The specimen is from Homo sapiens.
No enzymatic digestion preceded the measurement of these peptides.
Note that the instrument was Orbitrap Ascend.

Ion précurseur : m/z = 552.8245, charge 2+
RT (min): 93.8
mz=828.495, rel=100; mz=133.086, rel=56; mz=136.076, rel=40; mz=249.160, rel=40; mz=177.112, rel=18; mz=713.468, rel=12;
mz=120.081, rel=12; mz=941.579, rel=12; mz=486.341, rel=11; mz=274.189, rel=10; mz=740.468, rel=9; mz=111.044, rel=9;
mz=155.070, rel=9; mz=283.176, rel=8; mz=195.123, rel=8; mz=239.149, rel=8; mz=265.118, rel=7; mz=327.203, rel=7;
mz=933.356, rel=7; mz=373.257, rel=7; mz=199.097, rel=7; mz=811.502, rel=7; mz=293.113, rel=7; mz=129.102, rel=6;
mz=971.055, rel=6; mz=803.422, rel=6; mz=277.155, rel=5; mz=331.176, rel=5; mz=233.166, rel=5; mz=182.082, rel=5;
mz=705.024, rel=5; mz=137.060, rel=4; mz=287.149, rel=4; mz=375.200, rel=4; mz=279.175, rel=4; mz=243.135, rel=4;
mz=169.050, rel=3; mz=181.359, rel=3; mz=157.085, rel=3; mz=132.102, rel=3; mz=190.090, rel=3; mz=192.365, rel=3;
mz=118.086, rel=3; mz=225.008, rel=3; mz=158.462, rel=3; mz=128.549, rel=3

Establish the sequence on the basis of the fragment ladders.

The precursor is at m/z 552.8245, its charge is 2+, and its neutral mass is 1103.634 Da.

Starting from water plus a proton (19.018), the y series reads from the C-terminus:
y1 118.086: +99.068 = V
y2 274.189: +156.103 = R
y3 373.257: +99.068 = V
y4 486.341: +113.084 = L/I
y6 713.468: +227.127 = a gap (could be A + R, or L/I + N, or Q + V, in either order)
y7 828.495: +115.027 = D
y8 941.579: +113.084 = L/I
Taking the last y ion from MH+ leaves 163.06 = Y

That gives YLD{227.127}LVRV; these steps do not settle the rest. Any L could be I.

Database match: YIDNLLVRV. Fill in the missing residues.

227.127: NL, 227.127 by calculation
Calculated mass 1103.634 Da; observed 1103.634 Da.

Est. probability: 99%
Fragment matches: 828.495 = y7, 136.076 = Y immonium, 249.160 = a2, 713.468 = y6, 941.579 = y8, 486.341 = y4, 274.189 = y2, 373.257 = y3, 277.155 = b2, 118.086 = y1